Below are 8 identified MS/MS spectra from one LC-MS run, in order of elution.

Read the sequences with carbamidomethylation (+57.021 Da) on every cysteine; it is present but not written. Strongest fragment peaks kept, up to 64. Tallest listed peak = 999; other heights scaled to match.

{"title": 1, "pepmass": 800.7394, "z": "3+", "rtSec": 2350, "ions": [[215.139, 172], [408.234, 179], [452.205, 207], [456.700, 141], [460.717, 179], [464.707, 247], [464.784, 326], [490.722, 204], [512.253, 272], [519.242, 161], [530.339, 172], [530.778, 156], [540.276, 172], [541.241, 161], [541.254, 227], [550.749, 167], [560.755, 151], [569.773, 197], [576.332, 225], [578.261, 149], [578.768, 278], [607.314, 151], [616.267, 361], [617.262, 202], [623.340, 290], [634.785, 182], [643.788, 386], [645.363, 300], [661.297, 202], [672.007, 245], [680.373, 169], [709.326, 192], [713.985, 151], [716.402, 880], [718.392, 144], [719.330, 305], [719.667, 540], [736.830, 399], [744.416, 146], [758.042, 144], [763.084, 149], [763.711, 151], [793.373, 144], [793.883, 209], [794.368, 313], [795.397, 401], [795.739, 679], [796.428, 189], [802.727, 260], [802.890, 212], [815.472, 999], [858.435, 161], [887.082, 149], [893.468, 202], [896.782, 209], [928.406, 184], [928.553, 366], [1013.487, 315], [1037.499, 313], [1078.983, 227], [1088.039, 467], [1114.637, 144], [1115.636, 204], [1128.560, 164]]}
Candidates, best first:
#1 RDESQPNTLNMWIVADNLRK	very high
Elemental formula: C102H166N32O33S; Intensity explained: 35%; Backbone bonds with an ion: 9 of 19
Fragment annotation: [(408.234, "y_7 2+"), (464.707, "b_8 2+"), (464.784, "y_8 2+"), (530.339, "y_4"), (540.276, "PNTLN internal"), (616.267, "b_5"), (623.340, "y_10 2+"), (634.785, "b_11-H2O 2+"), (643.788, "b_11 2+"), (645.363, "y_5"), (716.402, "y_6"), (736.830, "b_12 2+"), (793.373, "b_13 2+"), (815.472, "y_7"), (928.406, "b_8"), (928.553, "y_8"), (1114.637, "y_9")]

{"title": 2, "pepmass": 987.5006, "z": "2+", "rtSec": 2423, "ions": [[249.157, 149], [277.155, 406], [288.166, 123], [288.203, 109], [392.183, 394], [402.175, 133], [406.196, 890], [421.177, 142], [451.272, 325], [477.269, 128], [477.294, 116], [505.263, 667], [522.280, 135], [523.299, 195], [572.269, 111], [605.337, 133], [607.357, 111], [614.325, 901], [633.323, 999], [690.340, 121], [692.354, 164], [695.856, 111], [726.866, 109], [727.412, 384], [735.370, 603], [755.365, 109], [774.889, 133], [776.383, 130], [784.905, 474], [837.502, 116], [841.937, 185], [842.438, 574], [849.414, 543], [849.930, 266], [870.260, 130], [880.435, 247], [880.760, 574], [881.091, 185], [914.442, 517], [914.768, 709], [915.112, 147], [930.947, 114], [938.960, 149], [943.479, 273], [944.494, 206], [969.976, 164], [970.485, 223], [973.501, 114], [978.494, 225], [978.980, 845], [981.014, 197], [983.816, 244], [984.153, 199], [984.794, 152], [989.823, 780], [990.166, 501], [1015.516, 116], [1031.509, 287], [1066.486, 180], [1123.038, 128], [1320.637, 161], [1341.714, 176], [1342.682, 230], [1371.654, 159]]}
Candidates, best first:
#1 LYEVQGNNLTDIYYLR	very high
Elemental formula: C90H136N22O28; Intensity explained: 53%; Backbone bonds with an ion: 12 of 15
Fragment annotation: [(249.157, "a_2"), (277.155, "b_2"), (288.203, "y_2"), (392.183, "YEV internal"), (406.196, "b_3"), (451.272, "y_3"), (477.269, "a_4"), (505.263, "b_4"), (614.325, "y_4"), (633.323, "b_5"), (690.340, "b_6"), (726.866, "y_12-NH3 2+"), (727.412, "y_5"), (735.370, "y_12 2+"), (776.383, "y_13-NH3 2+"), (784.905, "y_13 2+"), (842.438, "y_6"), (849.414, "y_14 2+"), (930.947, "y_15 2+"), (943.479, "y_7"), (978.494, "p-H2O 2+"), (978.980, "p-NH3 2+"), (1031.509, "b_9"), (1342.682, "b_12-H2O")]

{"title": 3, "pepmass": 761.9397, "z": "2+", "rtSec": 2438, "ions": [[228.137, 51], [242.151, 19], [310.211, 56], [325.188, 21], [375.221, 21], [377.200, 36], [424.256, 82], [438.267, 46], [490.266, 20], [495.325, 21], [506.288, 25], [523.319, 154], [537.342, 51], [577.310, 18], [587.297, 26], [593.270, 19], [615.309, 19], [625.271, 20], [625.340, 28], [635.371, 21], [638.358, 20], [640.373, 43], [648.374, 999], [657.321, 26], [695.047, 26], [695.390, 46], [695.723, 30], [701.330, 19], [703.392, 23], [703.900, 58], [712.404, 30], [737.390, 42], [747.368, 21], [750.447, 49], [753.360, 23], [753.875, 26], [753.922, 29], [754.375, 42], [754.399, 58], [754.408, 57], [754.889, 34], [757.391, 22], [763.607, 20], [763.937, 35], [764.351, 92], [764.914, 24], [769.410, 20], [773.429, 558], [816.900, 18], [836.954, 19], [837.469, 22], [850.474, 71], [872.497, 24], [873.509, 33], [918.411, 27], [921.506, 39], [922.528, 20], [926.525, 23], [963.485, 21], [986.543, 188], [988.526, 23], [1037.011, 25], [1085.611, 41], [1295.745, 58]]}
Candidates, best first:
#1 VQPLVNVPVSLAMR	very high
Elemental formula: C68H119N19O18S; Intensity explained: 66%; Backbone bonds with an ion: 9 of 13
Fragment annotation: [(228.137, "b_2"), (310.211, "PLV internal"), (325.188, "b_3"), (377.200, "y_3"), (424.256, "PLVN internal"), (438.267, "b_4"), (523.319, "PLVNV internal"), (537.342, "b_5"), (577.310, "y_5"), (648.374, "y_12 2+"), (703.392, "y_13-H2O 2+"), (703.900, "y_13-NH3 2+"), (712.404, "y_13 2+"), (750.447, "b_7"), (773.429, "y_7"), (872.497, "y_8"), (986.543, "y_9"), (1085.611, "y_10"), (1295.745, "y_12")]

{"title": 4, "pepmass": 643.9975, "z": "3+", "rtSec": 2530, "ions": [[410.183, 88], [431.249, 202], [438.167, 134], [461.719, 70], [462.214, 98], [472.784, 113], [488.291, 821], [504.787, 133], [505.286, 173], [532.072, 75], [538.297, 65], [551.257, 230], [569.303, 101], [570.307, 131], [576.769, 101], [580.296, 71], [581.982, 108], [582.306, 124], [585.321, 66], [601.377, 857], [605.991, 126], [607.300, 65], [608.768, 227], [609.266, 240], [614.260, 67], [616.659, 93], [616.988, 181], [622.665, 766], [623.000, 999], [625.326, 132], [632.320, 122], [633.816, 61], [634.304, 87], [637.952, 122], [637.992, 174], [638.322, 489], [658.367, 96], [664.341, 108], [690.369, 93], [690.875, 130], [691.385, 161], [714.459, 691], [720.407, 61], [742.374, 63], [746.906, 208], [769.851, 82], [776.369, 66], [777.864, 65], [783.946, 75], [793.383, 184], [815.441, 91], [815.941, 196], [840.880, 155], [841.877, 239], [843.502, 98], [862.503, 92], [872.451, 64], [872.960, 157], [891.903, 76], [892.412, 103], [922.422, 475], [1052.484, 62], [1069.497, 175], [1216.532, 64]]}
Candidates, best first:
#1 DANHLIEEFM[Oxidation]LLANRK	very high
Elemental formula: C84H136N24O26S; Intensity explained: 69%; Backbone bonds with an ion: 11 of 15
Fragment annotation: [(431.249, "y_7 2+"), (438.167, "b_4"), (461.719, "b_8 2+"), (472.784, "y_8-CH4SO 2+"), (488.291, "y_4"), (504.787, "y_8 2+"), (551.257, "b_5"), (569.303, "y_9 2+"), (601.377, "y_5"), (608.768, "b_10 2+"), (609.266, "b_10 2+ iso1"), (622.665, "p-CH4SO 3+"), (623.000, "p-CH4SO 3+ iso1"), (625.326, "y_10-NH3 2+"), (637.992, "p-H2O 3+"), (638.322, "p-NH3 3+"), (658.367, "y_11-CH4SO 2+"), (664.341, "b_6"), (690.369, "y_11 2+"), (690.875, "y_11 2+ iso1"), (714.459, "y_6"), (746.906, "y_12 2+"), (776.369, "b_7-NH3"), (793.383, "b_7"), (815.441, "y_13 2+"), (872.451, "y_14 2+"), (922.422, "b_8"), (1052.484, "b_9-NH3"), (1069.497, "b_9"), (1216.532, "b_10")]

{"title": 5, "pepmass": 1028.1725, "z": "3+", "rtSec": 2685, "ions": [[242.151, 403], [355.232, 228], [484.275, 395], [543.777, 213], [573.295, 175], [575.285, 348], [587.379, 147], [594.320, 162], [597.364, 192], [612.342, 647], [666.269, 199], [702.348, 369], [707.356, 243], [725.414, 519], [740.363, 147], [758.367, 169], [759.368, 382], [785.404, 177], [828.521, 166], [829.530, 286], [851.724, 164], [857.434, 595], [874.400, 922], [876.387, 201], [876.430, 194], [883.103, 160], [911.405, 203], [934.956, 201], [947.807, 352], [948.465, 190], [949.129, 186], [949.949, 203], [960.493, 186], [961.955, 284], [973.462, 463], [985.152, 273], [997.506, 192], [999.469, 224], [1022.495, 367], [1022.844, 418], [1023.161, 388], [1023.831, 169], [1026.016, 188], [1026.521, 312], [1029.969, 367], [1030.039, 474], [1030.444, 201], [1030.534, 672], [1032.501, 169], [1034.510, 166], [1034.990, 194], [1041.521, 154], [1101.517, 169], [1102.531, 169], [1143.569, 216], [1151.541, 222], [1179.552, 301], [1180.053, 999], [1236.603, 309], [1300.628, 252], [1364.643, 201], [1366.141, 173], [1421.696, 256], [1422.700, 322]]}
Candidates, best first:
#1 LQLEQLGVCEFMEQSEFADGIAALAGKK	high
Elemental formula: C135H216N34O44S2; Intensity explained: 23%; Backbone bonds with an ion: 9 of 27
Fragment annotation: [(242.151, "b_2"), (355.232, "b_3"), (484.275, "b_4"), (587.379, "y_6"), (594.320, "b_5-H2O"), (612.342, "b_5"), (725.414, "b_6"), (828.521, "y_9"), (948.465, "y_18-NH3 2+"), (1022.495, "p-NH3 3+"), (1041.521, "b_9"), (1101.517, "y_20 2+"), (1179.552, "y_22 2+"), (1300.628, "b_11-NH3"), (1364.643, "y_25 2+")]

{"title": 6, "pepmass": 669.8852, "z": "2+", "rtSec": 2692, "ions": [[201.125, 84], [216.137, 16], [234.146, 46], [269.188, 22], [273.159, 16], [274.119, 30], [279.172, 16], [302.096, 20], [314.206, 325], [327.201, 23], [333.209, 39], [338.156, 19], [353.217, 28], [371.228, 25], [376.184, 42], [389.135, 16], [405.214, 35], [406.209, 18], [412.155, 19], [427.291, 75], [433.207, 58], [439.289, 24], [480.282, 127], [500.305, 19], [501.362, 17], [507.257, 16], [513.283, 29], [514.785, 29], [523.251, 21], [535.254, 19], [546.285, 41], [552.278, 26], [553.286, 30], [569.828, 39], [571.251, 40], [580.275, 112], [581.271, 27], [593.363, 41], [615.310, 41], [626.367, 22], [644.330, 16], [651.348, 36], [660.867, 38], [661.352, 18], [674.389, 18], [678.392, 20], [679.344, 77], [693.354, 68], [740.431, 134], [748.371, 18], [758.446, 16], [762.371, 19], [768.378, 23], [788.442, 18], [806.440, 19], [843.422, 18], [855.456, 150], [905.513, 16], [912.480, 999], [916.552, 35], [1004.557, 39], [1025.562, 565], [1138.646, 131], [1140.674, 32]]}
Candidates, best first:
#1 SLLIGDFLFVSK	very high
Elemental formula: C65H103N13O17; Intensity explained: 70%; Backbone bonds with an ion: 10 of 11
Fragment annotation: [(201.125, "b_2"), (216.137, "y_2-H2O"), (234.146, "y_2"), (314.206, "b_3"), (333.209, "y_3"), (376.184, "DFL internal"), (427.291, "b_4"), (433.207, "IGDF internal"), (480.282, "y_4"), (513.283, "y_9 2+"), (523.251, "DFLF internal"), (569.828, "y_10 2+"), (593.363, "y_5"), (626.367, "y_11 2+"), (740.431, "y_6"), (855.456, "y_7"), (912.480, "y_8"), (1025.562, "y_9"), (1138.646, "y_10")]

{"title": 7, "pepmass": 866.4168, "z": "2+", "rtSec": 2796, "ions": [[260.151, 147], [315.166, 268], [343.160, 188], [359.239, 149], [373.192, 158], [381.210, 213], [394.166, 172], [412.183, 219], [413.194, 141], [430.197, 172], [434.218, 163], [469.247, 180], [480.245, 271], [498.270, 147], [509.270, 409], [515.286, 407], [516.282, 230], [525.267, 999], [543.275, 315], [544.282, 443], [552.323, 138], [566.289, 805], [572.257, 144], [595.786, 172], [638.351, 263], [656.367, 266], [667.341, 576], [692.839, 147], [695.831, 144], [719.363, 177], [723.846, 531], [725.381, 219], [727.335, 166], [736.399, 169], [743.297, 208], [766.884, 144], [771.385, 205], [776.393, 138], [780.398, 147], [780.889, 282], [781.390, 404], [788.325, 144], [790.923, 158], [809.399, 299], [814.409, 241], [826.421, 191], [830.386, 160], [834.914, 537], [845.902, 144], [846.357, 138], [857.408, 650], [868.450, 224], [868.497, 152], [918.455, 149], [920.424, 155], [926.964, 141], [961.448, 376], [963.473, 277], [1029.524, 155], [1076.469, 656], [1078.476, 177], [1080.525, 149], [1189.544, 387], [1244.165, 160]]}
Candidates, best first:
#1 NGLGSILDM[Oxidation]FTGGAFSK selected as M+1	high
Elemental formula: C76H119N19O25S; Intensity explained: 42%; Backbone bonds with an ion: 10 of 16
Fragment annotation: [(315.166, "GLGS internal"), (381.210, "y_3"), (412.183, "b_5-NH3"), (509.270, "y_5"), (525.267, "b_6-NH3"), (566.289, "y_6"), (638.351, "b_7-NH3"), (667.341, "y_7"), (723.846, "y_14 2+"), (771.385, "y_15-H2O 2+"), (780.398, "y_15 2+"), (814.409, "y_8"), (857.408, "p-NH3 2+"), (961.448, "y_9"), (1076.469, "y_10"), (1189.544, "y_11")]

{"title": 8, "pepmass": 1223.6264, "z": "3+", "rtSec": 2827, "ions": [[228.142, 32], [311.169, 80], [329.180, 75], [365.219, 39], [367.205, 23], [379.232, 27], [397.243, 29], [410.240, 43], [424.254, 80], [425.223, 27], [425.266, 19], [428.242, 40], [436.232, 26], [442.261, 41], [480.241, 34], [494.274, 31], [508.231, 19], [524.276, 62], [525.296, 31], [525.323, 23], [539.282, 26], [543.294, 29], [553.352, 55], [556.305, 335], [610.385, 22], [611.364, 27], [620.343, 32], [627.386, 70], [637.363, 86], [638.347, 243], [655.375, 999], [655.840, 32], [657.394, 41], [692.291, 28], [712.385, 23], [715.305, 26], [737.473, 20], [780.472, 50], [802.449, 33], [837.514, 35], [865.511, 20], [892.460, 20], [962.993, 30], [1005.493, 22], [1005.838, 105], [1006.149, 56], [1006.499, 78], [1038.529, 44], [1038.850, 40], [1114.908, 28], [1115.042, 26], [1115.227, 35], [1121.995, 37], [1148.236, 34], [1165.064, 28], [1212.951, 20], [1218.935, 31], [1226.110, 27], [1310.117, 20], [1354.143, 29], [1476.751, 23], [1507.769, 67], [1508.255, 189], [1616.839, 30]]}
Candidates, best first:
#1 NITLNVPIVSAAM[Oxidation]DTVTESAMAIAMAQEGGIGVLHK	high
Elemental formula: C157H266N42O52S3; Intensity explained: 58%; Backbone bonds with an ion: 11 of 35
Fragment annotation: [(311.169, "b_3-H2O"), (329.180, "b_3"), (397.243, "PIVS internal"), (424.254, "b_4-H2O"), (442.261, "b_4"), (539.282, "b_5-NH3"), (553.352, "y_5"), (556.305, "b_5"), (637.363, "b_6-H2O"), (638.347, "b_6-NH3"), (655.375, "b_6"), (655.840, "y_13 2+"), (712.385, "y_14 2+"), (780.472, "y_8"), (837.514, "a_8"), (865.511, "b_8"), (892.460, "y_18 2+"), (1165.064, "y_23 2+"), (1507.769, "y_30 2+")]

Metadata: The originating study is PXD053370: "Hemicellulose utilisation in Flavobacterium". Species: Flavobacterium sp. F52. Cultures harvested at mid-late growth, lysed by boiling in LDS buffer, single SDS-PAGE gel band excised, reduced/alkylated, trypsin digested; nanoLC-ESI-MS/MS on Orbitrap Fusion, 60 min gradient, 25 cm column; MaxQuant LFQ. Conditions of this sample: material: whole cells; medium: minimal A medium with glucose. Proteins were digested with trypsin. Which instrument? Orbitrap Fusion.